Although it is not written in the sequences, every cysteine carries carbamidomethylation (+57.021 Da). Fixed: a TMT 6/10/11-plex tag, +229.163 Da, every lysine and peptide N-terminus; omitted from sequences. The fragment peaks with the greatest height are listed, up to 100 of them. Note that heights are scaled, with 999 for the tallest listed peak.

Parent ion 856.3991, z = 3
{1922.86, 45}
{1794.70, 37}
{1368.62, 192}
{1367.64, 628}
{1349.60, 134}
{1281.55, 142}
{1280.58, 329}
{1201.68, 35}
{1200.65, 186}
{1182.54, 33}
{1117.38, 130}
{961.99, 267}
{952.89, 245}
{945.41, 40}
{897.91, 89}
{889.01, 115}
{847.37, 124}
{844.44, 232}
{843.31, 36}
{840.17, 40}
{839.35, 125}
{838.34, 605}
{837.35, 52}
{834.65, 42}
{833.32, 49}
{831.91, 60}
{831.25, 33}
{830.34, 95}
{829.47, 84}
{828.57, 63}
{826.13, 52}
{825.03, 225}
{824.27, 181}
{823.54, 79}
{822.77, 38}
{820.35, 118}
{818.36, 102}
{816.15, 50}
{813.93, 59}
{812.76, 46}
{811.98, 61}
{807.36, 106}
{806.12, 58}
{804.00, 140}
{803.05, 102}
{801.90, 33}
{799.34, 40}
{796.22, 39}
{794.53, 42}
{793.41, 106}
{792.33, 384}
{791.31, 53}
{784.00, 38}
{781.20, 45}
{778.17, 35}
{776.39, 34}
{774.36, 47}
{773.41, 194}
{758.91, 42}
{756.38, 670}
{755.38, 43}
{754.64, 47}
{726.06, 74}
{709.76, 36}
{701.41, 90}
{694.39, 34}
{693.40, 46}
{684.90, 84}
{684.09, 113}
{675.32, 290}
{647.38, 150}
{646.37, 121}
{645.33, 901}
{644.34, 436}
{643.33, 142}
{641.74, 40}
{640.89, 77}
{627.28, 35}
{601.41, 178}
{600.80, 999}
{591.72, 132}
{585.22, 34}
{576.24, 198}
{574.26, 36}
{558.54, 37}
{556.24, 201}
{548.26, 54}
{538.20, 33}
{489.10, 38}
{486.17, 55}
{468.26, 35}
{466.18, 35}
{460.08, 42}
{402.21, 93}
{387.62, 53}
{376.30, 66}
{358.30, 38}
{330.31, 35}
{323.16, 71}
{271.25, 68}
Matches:
  QQSQEDGDYSPN[Deamidated]GSAQPGDK | probable
Monoisotopic mass: 2566.1825 Da | Backbone bonds with an ion: 11 of 19 | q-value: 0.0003 | Measured neutral mass: 2566.175 Da | Stretches of unproven order: Q1-Q4, G7-D8, P11-S14, G18-D19
Labelled peaks: 376.30 y(1)+ | 548.26 y(3)+ | 645.33 y(4)+ | 323.16 y(4)++ | 773.41 y(5)+ | 844.44 y(6)+ | 1200.65 y(10)+ | 600.80 y(10)++ | 644.34 y(11)++ | 726.06 y(12)++ | 811.98 y(14)++ | 701.41 b(4)+ | 830.34 b(5)+ | 945.41 b(6)+ | 1117.38 b(8)+ | 1280.58 b(9)+ | 1367.64 b(10)+ | 1794.70 b(15)+ | 897.91 b(15)++ | 1922.86 b(16)+ | 961.99 b(16)++ | 627.28 y(4)-H2O+ | 755.38 y(5)-H2O+ | 756.38 y(5)-NH3+ | 591.72 y(10)-H2O++ | 803.05 y(14)-H2O++ | 468.26 b(2)-H2O+ | 556.24 b(3)-NH3+ | 1349.60 b(10)-H2O+ | 675.32 b(10)-H2O++ | 889.01 b(15)-H2O++ | 952.89 b(16)-H2O++ | 330.31 a(1)+ | 646.37 y(4)+ isotope | 831.25 b(5)+ isotope | 1201.68 y(10)+ isotope | 1281.55 b(9)+ isotope | 1368.62 b(10)+ isotope

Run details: The specimen is from Rattus norvegicus. Recorded for this sample: strain: Han Wistar (RjHan:WI); time: 12 weeks on diet; diet: CDAA and CSAA animals mixed in one TMT plex. Protein digestion was performed with trypsin. The peptide ions were fragmented by CID; the mass spectrometer was Orbitrap Fusion Lumos. Low-resolution MS/MS; allow 0.5 m/z on fragment masses.